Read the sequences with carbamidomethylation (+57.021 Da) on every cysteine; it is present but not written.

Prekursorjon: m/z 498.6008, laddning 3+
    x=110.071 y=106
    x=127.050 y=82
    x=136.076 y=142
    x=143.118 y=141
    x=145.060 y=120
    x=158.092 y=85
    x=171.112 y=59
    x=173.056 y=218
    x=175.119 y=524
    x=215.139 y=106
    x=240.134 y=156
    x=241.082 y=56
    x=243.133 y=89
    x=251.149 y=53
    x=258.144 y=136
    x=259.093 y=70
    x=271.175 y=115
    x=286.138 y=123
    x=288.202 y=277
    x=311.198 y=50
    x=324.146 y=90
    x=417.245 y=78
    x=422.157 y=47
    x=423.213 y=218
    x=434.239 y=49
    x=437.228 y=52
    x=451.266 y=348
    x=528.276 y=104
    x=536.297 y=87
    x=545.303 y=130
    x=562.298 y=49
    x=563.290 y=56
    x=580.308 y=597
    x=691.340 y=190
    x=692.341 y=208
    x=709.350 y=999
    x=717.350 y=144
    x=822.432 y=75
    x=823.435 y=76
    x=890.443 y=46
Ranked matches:
1. VWHILQGDQELR	very high
Precursor mass error: +1.3 ppm | Explained intensity: 30% | Observed mass: 1492.781 Da
Peak labels:
    x=110.071 y=106 imm H
    x=127.050 y=82 none
    x=136.076 y=142 none
    x=143.118 y=141 none
    x=145.060 y=120 none
    x=158.092 y=85 y1-17
    x=171.112 y=59 none
    x=173.056 y=218 none
    x=175.119 y=524 y1
    x=215.139 y=106 none
    x=240.134 y=156 none
    x=241.082 y=56 none
    x=243.133 y=89 none
    x=251.149 y=53 none
    x=258.144 y=136 none
    x=259.093 y=70 none
    x=271.175 y=115 y2-17
    x=286.138 y=123 none
    x=288.202 y=277 y2
    x=311.198 y=50 none
    x=324.146 y=90 none
    x=417.245 y=78 y3
    x=422.157 y=47 none
    x=423.213 y=218 b3
    x=434.239 y=49 none
    x=437.228 y=52 int. WHI
    x=451.266 y=348 none
    x=528.276 y=104 y4-17
    x=536.297 y=87 b4
    x=545.303 y=130 y4
    x=562.298 y=49 none
    x=563.290 y=56 none
    x=580.308 y=597 none
    x=691.340 y=190 none
    x=692.341 y=208 none
    x=709.350 y=999 none
    x=717.350 y=144 y6
    x=822.432 y=75 none
    x=823.435 y=76 none
    x=890.443 y=46 none

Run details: Peptides were produced with trypsin as the protease. MS2 spectra: HCD, acquired on Q Exactive.